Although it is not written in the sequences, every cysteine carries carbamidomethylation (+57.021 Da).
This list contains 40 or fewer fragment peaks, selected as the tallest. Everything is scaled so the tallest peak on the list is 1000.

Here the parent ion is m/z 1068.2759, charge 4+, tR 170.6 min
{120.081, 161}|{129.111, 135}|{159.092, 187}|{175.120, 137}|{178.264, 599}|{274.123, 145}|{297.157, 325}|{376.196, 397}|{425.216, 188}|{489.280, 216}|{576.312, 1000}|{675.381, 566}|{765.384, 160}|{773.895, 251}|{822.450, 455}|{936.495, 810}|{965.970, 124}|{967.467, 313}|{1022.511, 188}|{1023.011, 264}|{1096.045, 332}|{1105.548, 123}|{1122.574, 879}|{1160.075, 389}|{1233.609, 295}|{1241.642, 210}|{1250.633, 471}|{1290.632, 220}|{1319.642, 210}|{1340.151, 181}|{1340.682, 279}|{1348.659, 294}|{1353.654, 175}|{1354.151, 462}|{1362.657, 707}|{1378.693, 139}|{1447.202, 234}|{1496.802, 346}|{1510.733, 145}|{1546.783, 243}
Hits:
1) LCIDNDARGTSTGNRIWLFQFNGSPAQQWNFVSLSNR (99%)
Neutral mass: 4269.074 Da
Fragment annotation:
{120.081, 161} [F immonium]|{129.111, 135} [?]|{159.092, 187} [W immonium]|{175.120, 137} [y(1)]|{178.264, 599} [?]|{274.123, 145} [b(2)]|{297.157, 325} [internal PAQ]|{376.196, 397} [y(3)]|{425.216, 188} [internal PAQQ]|{489.280, 216} [y(4)]|{576.312, 1000} [y(5)]|{675.381, 566} [y(6)]|{765.384, 160} [y(13)-NH3²⁺]|{773.895, 251} [y(13)²⁺]|{822.450, 455} [y(7)]|{936.495, 810} [y(8)]|{965.970, 124} [b(17)²⁺]|{967.467, 313} [y(17)-H2O²⁺]|{1022.511, 188} [b(18)²⁺]|{1023.011, 264} [b(18)²⁺ M+1]|{1096.045, 332} [b(19)²⁺]|{1105.548, 123} [y(9)-NH3]|{1122.574, 879} [y(9)]|{1160.075, 389} [b(20)²⁺]|{1233.609, 295} [b(21)²⁺]|{1241.642, 210} [?]|{1250.633, 471} [y(10)]|{1290.632, 220} [b(22)²⁺]|{1319.642, 210} [?]|{1340.151, 181} [?]|{1340.682, 279} [?]|{1348.659, 294} [?]|{1353.654, 175} [b(24)-H2O²⁺]|{1354.151, 462} [b(24)-NH3²⁺]|{1362.657, 707} [b(24)²⁺]|{1378.693, 139} [y(11)]|{1447.202, 234} [?]|{1496.802, 346} [?]|{1510.733, 145} [b(27)²⁺]|{1546.783, 243} [y(13)]

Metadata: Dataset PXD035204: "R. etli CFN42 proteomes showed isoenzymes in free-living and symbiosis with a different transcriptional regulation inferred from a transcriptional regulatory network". Sampled organism(s): Rhizobium etli CFN 42. Sample conditions: strain: CFN42; material: bacteroids from root nodules; setting: symbiosis with Phaseolus vulgaris; time: 18 days post-inoculation. The protease here was trypsin. Data were collected with HCD fragmentation on LTQ.